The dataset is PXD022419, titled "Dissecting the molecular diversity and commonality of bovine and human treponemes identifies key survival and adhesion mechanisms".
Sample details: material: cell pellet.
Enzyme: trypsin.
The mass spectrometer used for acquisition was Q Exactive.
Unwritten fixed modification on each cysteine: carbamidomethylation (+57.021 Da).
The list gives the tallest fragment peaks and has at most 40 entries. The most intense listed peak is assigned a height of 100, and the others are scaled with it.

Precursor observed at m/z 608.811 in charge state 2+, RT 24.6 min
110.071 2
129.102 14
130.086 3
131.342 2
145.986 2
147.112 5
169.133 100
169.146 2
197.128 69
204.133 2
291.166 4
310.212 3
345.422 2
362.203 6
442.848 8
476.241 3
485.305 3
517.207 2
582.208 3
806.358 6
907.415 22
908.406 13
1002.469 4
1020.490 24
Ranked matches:
* PVITENSNASGK (0.99)
Mods: none
Formula: C50H85N15O20
Theoretical neutral mass: 1215.6095 Da
Share of listed intensity explained: 87%
Backbone bonds with an ion: 8 of 11
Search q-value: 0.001
Marked peaks:
110.071 2 ?
129.102 14 y1-H2O
130.086 3 y1-NH3
131.342 2 ?
145.986 2 ?
147.112 5 y1
169.133 100 a2
169.146 2 ?
197.128 69 b2
204.133 2 y2
291.166 4 y3
310.212 3 b3
345.422 2 ?
362.203 6 y4
442.848 8 ?
476.241 3 y5
485.305 3 ?
517.207 2 ?
582.208 3 ?
806.358 6 y8
907.415 22 y9
908.406 13 ?
1002.469 4 y10-H2O
1020.490 24 y10